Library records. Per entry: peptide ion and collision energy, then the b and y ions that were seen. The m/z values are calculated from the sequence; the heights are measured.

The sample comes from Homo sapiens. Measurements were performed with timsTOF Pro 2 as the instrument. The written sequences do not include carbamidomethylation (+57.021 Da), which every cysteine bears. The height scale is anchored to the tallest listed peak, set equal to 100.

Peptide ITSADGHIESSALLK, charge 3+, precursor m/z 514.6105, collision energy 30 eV
373.281 39 y3
488.235 61 b5
499.287 100 y9^2+
527.798 96 y10^2+
620.830 61 y12^2+
664.346 61 y13^2+
682.315 16 b7
714.870 90 y14^2+
747.425 16 y7
860.509 30 y8
997.568 14 y9

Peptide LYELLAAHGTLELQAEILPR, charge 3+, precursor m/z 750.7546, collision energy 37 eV
272.172 78 y2
277.155 38 b2
385.256 55 y3
406.197 90 b3
413.743 67 y7^2+
498.340 80 y4
519.281 58 b4
627.382 100 y5
632.365 37 b5
656.351 90 b12^2+
698.420 95 y6
712.893 78 b13^2+
738.912 93 y13^2+
809.949 48 y15^2+
826.478 20 y7
866.491 22 y16^2+
923.033 65 y17^2+
933.504 73 b17^2+
939.562 43 y8
968.520 18 b9
987.555 98 y18^2+
1068.605 40 y9
1069.086 43 y19^2+
1069.568 65 b10

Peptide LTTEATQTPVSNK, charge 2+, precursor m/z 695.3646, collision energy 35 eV
261.156 57 y2
316.187 15 b3
348.188 94 y3
445.229 82 b4
516.266 100 b5
544.309 91 y5
645.357 84 y6
773.415 90 y7
874.463 42 y8
945.500 52 y9
1042.542 34 b10
1074.543 33 y10
1175.590 69 y11

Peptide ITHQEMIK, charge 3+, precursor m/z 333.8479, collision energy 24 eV
260.197 51 y2
352.198 13 b3
391.237 12 y3
393.202 72 y6^2+
443.726 100 y7^2+
520.280 65 y4
609.299 47 b5
648.339 49 y5

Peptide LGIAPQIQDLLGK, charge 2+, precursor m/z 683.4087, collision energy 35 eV
204.134 35 y2
284.197 100 b3
317.218 35 y3
355.234 54 b4
430.302 81 y4
545.329 14 y5
673.388 59 y6
693.429 61 b7
786.472 29 y7
821.488 58 b8
914.531 16 y8
1011.583 68 y9
1082.620 65 y10

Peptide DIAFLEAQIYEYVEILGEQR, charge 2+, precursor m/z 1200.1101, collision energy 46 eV
300.155 41 b3
303.178 90 y2
432.220 100 y3
447.224 38 b4
489.242 61 y4
560.308 90 b5
602.326 51 y5
689.350 18 b6
715.410 21 y6
760.388 44 b7
844.452 44 y7
888.446 20 b8
1001.530 38 b9
1398.690 18 y11

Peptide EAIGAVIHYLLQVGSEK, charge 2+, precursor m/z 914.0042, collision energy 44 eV
276.155 17 y2
314.171 15 b3
363.187 17 y3
371.193 21 b4
420.209 88 y4
442.230 100 b5
519.277 46 y5
541.298 63 b6
647.336 46 y6
654.382 48 b7
760.420 55 y7
791.441 15 b8
873.504 42 y8
954.504 15 b9
1036.567 33 y9
1067.588 22 b10
1173.626 33 y10
1180.672 11 b11
1286.710 20 y11
1308.731 9 b12
1385.779 12 y12

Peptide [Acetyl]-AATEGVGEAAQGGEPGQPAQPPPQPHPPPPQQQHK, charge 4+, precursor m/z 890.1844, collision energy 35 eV
286.140 24 b3
415.182 87 b4
472.204 80 b5
528.783 48 y9^2+
571.272 83 b6
628.294 52 b7
757.336 27 b8
758.394 58 y13^2+
765.400 24 y6
806.921 34 y14^2+
828.373 35 b9
855.447 100 y15^2+
899.411 42 b10
919.476 34 y16^2+
954.995 32 y17^2+
1003.521 67 y18^2+
1027.469 44 b11
1084.491 11 b12
1096.061 63 y20^2+
1144.588 57 y21^2+